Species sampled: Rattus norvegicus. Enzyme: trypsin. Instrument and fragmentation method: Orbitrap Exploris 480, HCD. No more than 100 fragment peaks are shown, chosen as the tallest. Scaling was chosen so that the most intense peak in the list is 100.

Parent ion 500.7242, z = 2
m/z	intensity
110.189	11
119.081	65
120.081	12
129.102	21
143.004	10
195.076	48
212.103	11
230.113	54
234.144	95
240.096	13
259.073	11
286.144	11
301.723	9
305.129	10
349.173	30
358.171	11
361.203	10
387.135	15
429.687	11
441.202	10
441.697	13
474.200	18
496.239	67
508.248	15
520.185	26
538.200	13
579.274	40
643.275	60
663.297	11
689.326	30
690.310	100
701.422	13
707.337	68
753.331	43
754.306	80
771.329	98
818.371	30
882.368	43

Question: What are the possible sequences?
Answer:
1. TQQM[Oxidation]FDSK | high

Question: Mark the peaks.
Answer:
120.08  F immonium
129.10  y1-18
212.10  b2-18
230.11  b2
234.14  y2
349.17  y3
358.17  b3
496.24  y4
579.27  y5-64
643.28  y5
707.34  y6-64
754.31  y6-17
771.33  y6
882.37  y7-17